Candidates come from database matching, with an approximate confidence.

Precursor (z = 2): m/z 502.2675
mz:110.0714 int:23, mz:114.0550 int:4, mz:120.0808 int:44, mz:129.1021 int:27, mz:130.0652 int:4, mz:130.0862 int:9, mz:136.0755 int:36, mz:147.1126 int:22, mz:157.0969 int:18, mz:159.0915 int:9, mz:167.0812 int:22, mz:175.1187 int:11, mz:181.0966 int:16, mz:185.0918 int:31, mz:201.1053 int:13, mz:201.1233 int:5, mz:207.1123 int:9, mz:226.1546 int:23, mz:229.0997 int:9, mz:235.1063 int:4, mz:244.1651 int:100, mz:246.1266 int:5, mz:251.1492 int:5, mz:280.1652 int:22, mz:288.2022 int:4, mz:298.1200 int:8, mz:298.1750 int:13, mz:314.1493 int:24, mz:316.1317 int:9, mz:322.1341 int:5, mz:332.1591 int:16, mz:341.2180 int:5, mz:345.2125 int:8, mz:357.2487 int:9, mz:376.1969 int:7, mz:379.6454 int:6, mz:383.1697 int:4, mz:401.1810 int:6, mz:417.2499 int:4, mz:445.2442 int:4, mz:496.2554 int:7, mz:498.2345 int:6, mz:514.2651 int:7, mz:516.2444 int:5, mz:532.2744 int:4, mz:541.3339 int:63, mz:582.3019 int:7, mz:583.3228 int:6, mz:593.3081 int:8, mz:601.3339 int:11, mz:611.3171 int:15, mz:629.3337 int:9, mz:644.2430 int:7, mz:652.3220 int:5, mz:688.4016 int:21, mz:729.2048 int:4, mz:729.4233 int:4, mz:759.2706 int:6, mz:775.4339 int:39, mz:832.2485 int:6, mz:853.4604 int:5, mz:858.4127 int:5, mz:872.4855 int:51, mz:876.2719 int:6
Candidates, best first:
1) MPSFPSLPK (confidence 99%)
Modified residues: none
Elemental formula: C47H74N10O12S
Calculated monoisotopic mass: 1002.5208 Da
Share of listed intensity explained: 68%
Bond coverage: 7 of 8
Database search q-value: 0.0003
Neutral mass: 1002.520 Da
Order taken from the database: P5-S6
Annotated peaks: [(120.0808, "imm. F"), (129.1021, "y1-H2O"), (130.0862, "y1-NH3"), (147.1126, "y1"), (157.0969, "int PS-CO"), (167.0812, "int PS-H2O"), (185.0918, "int PS"), (201.1053, "a2"), (201.1233, "int SL"), (207.1123, "int SF-CO"), (226.1546, "y2-H2O"), (229.0997, "b2"), (235.1063, "int SF"), (244.1651, "y2"), (280.1652, "int PSL-H2O"), (298.1200, "b3-H2O"), (298.1750, "int PSL"), (314.1493, "int PSF-H2O"), (316.1317, "b3"), (332.1591, "int PSF"), (357.2487, "y3"), (445.2442, "int FPSL"), (516.2444, "int PSFPS"), (541.3339, "y5"), (688.4016, "y6"), (775.4339, "y7"), (872.4855, "y8")]

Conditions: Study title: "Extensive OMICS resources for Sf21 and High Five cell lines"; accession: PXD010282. Species listed for the study: Spodoptera frugiperda and Trichoplusia ni. Enzymatic digestion was performed using trypsin. Charge deconvolution was applied to those fragments whose charge was readable.